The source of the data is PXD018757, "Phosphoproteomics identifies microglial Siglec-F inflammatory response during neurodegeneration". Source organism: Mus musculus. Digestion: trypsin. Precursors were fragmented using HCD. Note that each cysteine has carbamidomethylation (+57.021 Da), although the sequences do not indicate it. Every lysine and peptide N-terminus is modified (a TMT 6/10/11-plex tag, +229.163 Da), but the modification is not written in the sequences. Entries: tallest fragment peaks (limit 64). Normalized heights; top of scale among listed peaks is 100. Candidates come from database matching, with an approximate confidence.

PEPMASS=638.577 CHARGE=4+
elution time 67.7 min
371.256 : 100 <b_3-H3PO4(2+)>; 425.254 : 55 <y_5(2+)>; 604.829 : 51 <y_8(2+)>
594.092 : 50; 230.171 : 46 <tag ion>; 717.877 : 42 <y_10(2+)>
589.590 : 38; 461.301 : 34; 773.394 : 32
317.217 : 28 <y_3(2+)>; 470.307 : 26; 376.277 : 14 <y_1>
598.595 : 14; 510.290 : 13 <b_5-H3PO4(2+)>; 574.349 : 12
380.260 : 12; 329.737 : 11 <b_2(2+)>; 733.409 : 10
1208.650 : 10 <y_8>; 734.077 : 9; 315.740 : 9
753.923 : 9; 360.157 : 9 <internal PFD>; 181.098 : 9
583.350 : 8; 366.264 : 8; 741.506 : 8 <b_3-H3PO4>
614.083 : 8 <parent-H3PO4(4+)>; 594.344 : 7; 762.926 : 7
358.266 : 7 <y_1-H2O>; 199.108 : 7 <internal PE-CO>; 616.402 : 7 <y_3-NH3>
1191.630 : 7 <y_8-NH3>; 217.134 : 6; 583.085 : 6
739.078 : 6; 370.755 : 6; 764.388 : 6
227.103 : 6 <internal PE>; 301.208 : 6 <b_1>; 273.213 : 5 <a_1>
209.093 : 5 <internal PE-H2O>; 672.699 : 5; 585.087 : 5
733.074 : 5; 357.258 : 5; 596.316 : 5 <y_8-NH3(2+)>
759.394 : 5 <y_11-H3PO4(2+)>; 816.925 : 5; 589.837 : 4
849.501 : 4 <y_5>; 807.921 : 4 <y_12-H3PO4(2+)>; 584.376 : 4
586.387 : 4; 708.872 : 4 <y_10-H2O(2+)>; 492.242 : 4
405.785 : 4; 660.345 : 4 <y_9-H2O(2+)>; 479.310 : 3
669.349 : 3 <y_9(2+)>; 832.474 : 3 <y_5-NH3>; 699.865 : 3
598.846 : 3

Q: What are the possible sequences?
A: AKT(ph)PT(ph)PEPFDSETRK
Estimated probability: 0.99

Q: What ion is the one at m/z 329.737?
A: The peak at m/z 329.737 is assigned to b_2(2+), which represents the first 2 residues (AK), charge 2+.

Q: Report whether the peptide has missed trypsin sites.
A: The chain stayed uncut after K2 and R14, which makes 2.

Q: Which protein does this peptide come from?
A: Nuclear receptor-binding protein 2 (Nrbp2, Q91V36), residues 405 to 419.